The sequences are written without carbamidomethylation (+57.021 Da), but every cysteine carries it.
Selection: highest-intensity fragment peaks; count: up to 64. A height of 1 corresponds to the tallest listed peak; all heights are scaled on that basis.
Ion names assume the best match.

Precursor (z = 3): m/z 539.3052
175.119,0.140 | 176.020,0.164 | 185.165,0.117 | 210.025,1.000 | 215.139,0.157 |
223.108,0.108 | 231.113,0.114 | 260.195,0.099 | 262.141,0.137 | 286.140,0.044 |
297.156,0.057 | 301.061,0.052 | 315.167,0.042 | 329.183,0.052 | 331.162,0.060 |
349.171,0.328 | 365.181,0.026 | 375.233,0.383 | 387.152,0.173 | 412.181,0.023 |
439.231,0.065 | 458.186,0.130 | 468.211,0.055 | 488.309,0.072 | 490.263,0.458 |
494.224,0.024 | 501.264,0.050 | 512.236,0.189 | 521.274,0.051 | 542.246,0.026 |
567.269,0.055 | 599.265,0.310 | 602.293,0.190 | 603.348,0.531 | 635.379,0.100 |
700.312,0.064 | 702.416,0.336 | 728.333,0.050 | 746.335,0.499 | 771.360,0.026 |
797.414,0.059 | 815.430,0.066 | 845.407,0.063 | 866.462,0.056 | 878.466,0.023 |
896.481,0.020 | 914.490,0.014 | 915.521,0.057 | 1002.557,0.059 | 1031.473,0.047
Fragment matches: 175.119 [y1], 375.233 [y3], 490.263 [y4], 603.348 [y5], 702.416 [y6], 915.521 [y9], 1002.557 [y10], 501.264 [b5], 815.430 [b9], 914.490 [b10], 797.414 [b9-H2O], 896.481 [b10-H2O], 315.167 [internal-LSGG], 329.183 [internal-TQV], 331.162 [internal-TTQ]
Proposed sequence: ATTQVLSGGVVLDLSR (99%)
Modified residues: none | Elemental formula: C69H122N20O24 | Calculated monoisotopic mass: 1614.8941 Da | Mass error: -0.2 ppm | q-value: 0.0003 | Protein match: Complement C1q subcomponent subunit C (C1QC, B5X3K9)

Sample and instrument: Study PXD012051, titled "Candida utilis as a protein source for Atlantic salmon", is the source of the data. The biological source of the sample is Salmo salar. Sample conditions: material: blood plasma. enzyme=trypsin. These spectra were measured on Q Exactive.